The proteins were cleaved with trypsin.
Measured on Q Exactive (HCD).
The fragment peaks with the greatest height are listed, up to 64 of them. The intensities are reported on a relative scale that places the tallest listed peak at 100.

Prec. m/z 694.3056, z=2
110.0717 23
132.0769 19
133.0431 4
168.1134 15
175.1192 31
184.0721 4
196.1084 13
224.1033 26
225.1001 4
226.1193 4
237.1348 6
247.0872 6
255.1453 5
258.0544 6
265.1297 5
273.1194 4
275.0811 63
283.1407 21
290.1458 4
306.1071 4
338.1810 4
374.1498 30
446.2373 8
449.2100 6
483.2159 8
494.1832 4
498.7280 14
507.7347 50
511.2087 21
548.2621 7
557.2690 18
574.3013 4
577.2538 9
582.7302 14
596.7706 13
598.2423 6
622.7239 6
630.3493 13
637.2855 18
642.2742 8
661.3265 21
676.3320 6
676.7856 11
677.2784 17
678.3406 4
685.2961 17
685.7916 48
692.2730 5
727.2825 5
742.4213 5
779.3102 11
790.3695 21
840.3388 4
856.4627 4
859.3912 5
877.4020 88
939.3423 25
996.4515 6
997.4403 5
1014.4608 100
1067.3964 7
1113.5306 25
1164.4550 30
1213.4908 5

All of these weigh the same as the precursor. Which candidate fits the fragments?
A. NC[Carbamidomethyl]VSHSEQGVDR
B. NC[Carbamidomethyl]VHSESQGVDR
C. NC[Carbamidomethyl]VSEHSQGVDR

Answer: B

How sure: almost certain
Fragment matches: y1 at 175.12; y2 at 290.15; y4 at 446.24; y6 at 661.33; y7 at 790.37; y8 at 877.40; y9 at 1014.46; y9²⁺ at 507.73; y10 at 1113.53; y10²⁺ at 557.27; y11²⁺ at 637.29; b2 at 275.08; b3 at 374.15; b4 at 511.21; b5 at 598.24; b6 at 727.28; b11 at 1213.49; y2-NH3 at 273.12; y8-H2O at 859.39; y9-H2O at 996.45; y9-NH3 at 997.44; y9-H2O²⁺ at 498.73; y10-H2O²⁺ at 548.26; b2-NH3 at 258.05; b4-NH3 at 494.18; a2 at 247.09; a4 at 483.22; prec-H2O²⁺ at 685.30; prec-NH3²⁺ at 685.79; internal HS at 225.10; internal VH at 237.13; Imm-H at 110.07; Imm-C(cam) at 133.04